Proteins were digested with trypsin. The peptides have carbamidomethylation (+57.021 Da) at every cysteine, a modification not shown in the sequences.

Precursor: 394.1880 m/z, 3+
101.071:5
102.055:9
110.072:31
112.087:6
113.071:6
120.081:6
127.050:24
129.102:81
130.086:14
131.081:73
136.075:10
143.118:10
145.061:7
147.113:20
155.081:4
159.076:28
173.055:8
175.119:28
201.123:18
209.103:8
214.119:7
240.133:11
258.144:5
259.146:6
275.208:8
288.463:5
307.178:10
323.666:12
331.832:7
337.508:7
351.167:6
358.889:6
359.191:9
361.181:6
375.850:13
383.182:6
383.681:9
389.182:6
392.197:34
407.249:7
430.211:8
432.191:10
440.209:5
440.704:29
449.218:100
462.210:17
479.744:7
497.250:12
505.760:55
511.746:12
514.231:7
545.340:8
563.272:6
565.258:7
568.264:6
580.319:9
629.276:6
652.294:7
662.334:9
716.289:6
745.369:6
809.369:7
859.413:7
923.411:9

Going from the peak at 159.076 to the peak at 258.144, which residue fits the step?
The match is valine (V): gap 99.068, residue mass 99.068.

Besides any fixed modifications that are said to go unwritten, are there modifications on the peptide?
Yes; oxidation on M5.

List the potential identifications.
SAVNM[+15.9949]EEEKK (0.99)

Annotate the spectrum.
imm(E) = 102.06, y1-H2O = 129.10, y1-NH3 = 130.09, a2 = 131.08, y1 = 147.11, b2 = 159.08, b3-H2O = 240.13, b3 = 258.14, y2 = 275.21, y7-CH4SO(2+) = 430.21, int AVNM[+15.9949] = 432.19, y7(2+) = 462.21, y8-CH4SO(2+) = 479.74, y8(2+) = 511.75, y5 = 662.33, y6-CH4SO = 745.37, y6 = 809.37, y7-CH4SO = 859.41, y7 = 923.41

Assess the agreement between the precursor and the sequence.
The theoretical m/z is 394.1887, which gives an error of -1.7 ppm.

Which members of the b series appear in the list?
b2 and b3.

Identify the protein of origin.
Alpha-mannosidase 2 (Man2a1, P27046), residues 989 to 998.